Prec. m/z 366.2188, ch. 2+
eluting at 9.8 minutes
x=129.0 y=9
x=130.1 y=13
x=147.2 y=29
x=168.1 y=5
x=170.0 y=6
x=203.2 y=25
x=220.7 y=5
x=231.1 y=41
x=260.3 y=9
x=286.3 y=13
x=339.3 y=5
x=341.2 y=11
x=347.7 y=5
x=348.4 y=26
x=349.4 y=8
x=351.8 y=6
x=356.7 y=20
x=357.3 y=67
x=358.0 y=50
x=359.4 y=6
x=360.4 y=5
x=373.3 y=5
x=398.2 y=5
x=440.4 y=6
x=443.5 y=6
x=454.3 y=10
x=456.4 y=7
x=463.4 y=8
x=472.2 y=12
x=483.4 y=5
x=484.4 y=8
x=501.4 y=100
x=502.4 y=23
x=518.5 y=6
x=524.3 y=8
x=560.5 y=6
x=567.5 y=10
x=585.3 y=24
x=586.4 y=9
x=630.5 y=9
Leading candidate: GDLSVLK
Confidence: uncertain, 60%
Competing matches: anything else, uncertain, 40%
Peaks accounted for: 129.0 (y1-H2O); 130.1 (y1-NH3); 147.2 (y1); 260.3 (y2); 286.3 (b3); 341.2 (y3-H2O); 357.3 (prec-H2O²⁺); 359.4 (y3); 373.3 (b4); 454.3 (b5-H2O); 472.2 (b5); 585.3 (b6); 586.4 (b6 13C)

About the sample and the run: Organism of origin: Magallana gigas. Experimental condition: material: gill mitochondria. The digesting enzyme was trypsin. Fragmentation technique: CID. Expect fragment mass errors of up to 0.5 m/z.